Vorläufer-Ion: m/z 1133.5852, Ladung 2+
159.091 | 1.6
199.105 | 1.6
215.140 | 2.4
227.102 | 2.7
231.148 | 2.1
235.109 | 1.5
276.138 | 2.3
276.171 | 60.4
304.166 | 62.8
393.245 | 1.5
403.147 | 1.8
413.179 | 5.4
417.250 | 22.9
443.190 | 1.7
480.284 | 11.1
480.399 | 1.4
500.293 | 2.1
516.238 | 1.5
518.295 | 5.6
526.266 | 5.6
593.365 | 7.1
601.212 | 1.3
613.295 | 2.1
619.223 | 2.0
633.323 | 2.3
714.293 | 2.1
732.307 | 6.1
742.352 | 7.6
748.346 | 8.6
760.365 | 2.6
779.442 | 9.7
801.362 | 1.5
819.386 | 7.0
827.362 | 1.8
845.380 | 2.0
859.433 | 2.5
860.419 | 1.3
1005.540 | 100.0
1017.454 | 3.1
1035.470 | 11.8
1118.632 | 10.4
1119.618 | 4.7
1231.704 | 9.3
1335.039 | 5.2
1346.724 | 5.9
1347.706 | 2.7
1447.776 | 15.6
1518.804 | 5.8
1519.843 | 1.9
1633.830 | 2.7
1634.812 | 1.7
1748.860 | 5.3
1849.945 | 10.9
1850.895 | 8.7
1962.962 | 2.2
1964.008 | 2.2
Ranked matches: {"[+57.0215]-VFITDDATDLIPEWLSFVK": "70%"}
Measured neutral mass: 2265.156 Da
Fragment matches: y3 +FVK = 393.25; y4 +S = 480.28; y5 +L = 593.37; y6 +W = 779.44; y8 +PE = 1005.54; y9 +I = 1118.63; y10 +L = 1231.70; y11 +D = 1346.72; y12 +T = 1447.78; y13 +A = 1518.80; y14 +D = 1633.83; y15 +D = 1748.86; y16 +T = 1849.95; b2 +[+57.0215]-VF = 304.17; b3 +I = 417.25; b4 +T = 518.30; b5 +D = 633.32; b6 +D = 748.35; b7 +A = 819.39; b9 +TD = 1035.47; b4-H2O = 500.29; b7-H2O = 801.36; b9-H2O = 1017.45; a2 = 276.17; IT internal = 215.14; PE internal = 227.10; SF internal = 235.11; TDDA internal = 403.15; PEW internal = 413.18; IPEW internal = 526.27; PEWLS internal = 613.30; PEWLSF internal = 760.37; imm. W = 159.09

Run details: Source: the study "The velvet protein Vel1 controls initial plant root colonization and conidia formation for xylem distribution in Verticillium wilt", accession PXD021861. Taxon: Verticillium dahliae JR2. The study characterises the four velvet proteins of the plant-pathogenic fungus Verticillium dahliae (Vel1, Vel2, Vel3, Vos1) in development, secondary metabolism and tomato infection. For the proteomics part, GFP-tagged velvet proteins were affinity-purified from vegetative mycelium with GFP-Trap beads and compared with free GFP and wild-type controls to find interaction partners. Sample details: strain: JR2; material: mycelium; medium: potato dextrose medium; time: 72 h growth; extract: GFP-Trap affinity pull-down. Peptides were produced with trypsin as the protease. Note that the instrument was Q Exactive HF. Peaks come from MaxQuant's processed lists, in which most multiply charged fragments are given as 1+.